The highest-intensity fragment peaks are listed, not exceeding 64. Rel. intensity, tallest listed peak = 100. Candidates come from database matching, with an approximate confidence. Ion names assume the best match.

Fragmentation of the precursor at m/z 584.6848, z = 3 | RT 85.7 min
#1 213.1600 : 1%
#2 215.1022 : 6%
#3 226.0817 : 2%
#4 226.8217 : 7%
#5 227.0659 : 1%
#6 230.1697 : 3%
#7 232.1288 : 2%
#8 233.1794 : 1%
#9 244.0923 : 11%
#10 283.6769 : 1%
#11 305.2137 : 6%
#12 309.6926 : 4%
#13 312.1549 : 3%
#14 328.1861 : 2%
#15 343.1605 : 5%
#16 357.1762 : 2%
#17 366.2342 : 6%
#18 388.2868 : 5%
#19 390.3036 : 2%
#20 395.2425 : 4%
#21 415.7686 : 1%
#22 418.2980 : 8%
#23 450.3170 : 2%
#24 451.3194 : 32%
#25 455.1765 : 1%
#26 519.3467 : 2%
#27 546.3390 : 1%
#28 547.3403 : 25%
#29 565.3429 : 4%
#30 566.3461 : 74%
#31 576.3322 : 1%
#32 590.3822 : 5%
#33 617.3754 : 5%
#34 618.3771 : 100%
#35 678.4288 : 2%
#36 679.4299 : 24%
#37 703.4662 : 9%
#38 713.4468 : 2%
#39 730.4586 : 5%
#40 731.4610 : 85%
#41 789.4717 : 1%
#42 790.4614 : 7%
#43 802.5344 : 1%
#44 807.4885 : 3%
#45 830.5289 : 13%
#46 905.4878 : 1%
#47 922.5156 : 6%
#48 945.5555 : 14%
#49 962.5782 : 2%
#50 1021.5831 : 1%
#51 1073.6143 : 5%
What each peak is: 451.3194 = y1, 566.3461 = y2, 283.6769 = y2 2+, 679.4299 = y3, 807.4885 = y4, 922.5156 = y5, 1021.5831 = y6, 418.2980 = b1, 547.3403 = b2, 618.3771 = b3, 731.4610 = b4, 830.5289 = b5, 945.5555 = b6, 1073.6143 = b7, 789.4717 = y4-H2O, 790.4614 = y4-NH3, 395.2425 = y4-H2O 2+, 905.4878 = y5-NH3, 713.4468 = b4-H2O, 390.3036 = a1, 519.3467 = a2, 590.3822 = a3, 703.4662 = a4, 802.5344 = a5, 213.1600 = IV internal, 215.1022 = VD internal, 244.0923 = DQ internal, 328.1861 = IVD internal, 343.1605 = VDQ internal, 357.1762 = DQL internal, 305.2137 = tag ion
Top hit: [TMTpro]-LEAIVDQLDK[TMTpro], 0.99
Modifications: a TMTpro tag on the N-terminus and a TMTpro tag on K10; Molecular formula: C66[13C]14H136N14[15N]4O24; Theoretical neutral mass: 1751.0326 Da; Mass error: -0.0 ppm; Share of listed intensity explained: 89%; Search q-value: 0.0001; Source protein: histidine kinase (cheA, Q6MHS1); Location: 302-311; Protein's organism: Bdellovibrio bacteriovorus; Residues the ladder does not order: none

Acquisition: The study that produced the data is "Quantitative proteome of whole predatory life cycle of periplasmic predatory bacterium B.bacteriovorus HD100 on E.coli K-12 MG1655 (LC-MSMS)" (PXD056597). The sample under study is from Bdellovibrio bacteriovorus HD100. Sample conditions: strain: HD100 and K-12 MG1655; material: cell pellet; genotype: wild type; medium: Ca/HEPES buffer. Protein digestion was performed with trypsin. What were the spectra measured on? Orbitrap Fusion Lumos.